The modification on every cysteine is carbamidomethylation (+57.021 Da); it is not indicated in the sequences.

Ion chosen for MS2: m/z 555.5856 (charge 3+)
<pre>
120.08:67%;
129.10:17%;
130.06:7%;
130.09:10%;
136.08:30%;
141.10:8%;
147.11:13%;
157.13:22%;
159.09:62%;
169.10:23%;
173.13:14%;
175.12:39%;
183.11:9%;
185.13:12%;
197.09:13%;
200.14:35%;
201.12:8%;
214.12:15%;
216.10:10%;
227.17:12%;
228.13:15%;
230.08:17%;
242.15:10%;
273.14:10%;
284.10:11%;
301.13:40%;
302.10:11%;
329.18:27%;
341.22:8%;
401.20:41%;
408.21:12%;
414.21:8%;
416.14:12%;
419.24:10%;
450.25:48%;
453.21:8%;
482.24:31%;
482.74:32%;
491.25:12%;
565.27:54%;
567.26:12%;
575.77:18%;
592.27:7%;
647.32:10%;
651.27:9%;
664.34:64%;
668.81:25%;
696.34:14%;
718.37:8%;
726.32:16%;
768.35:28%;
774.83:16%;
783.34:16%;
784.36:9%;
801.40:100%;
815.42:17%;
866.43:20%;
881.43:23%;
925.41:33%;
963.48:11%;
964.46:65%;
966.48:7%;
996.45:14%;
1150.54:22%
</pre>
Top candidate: VNDGEWYHVDFQR - firm
Molecular formula: C75H101N21O23
Mass error: -1.8 ppm
Explained intensity: 60%
Bond coverage: 10 of 12
Protein match: Neurexin-1 (Nrxn1, Q9CS84)
Neutral mass: 1663.735 Da
Order not fixed by the main ion series: G4-E5, F11-Q12
Peak annotations:
<pre>
120.08:67% F immonium;
129.10:17% n/a;
130.06:7% n/a;
130.09:10% n/a;
136.08:30% Y immonium;
141.10:8% n/a;
147.11:13% n/a;
157.13:22% n/a;
159.09:62% W immonium;
169.10:23% n/a;
173.13:14% n/a;
175.12:39% y1;
183.11:9% n/a;
185.13:12% n/a;
197.09:13% b2-NH3;
200.14:35% n/a;
201.12:8% n/a;
214.12:15% b2;
216.10:10% n/a;
227.17:12% n/a;
228.13:15% n/a;
230.08:17% int ND;
242.15:10% n/a;
273.14:10% int YH-CO;
284.10:11% n/a;
301.13:40% int YH;
302.10:11% int DGE;
329.18:27% n/a;
341.22:8% n/a;
401.20:41% y6^2;
408.21:12% n/a;
414.21:8% n/a;
416.14:12% int NDGE;
419.24:10% n/a;
450.25:48% y3;
453.21:8% n/a;
482.24:31% n/a;
482.74:32% y7^2;
491.25:12% n/a;
565.27:54% y4;
567.26:12% y8-NH3^2;
575.77:18% y8^2;
592.27:7% n/a;
647.32:10% n/a;
651.27:9% n/a;
664.34:64% y5;
668.81:25% y10^2;
696.34:14% n/a;
718.37:8% n/a;
726.32:16% y11^2;
768.35:28% n/a;
774.83:16% y12-NH3^2;
783.34:16% y12^2;
784.36:9% n/a;
801.40:100% y6;
815.42:17% n/a;
866.43:20% n/a;
881.43:23% n/a;
925.41:33% n/a;
963.48:11% n/a;
964.46:65% y7;
966.48:7% n/a;
996.45:14% n/a;
1150.54:22% y8
</pre>
Likely co-fragmented peptide: LAGGDWFTSR (2+), giving b2 185.13, b3 242.15, y5 696.34, y8 925.41, y9 996.45

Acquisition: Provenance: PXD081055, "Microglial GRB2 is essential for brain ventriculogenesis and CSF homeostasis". Species sampled: Mus musculus. Sample details: material: whole brain; genotype: microglia-specific Grb2 knockout (Cx3cr1-Cre Grb2 fl/fl); health: hydrocephalus. Digestion enzyme: trypsin. For these measurements the instrument was Q Exactive Plus and fragmentation was done by HCD.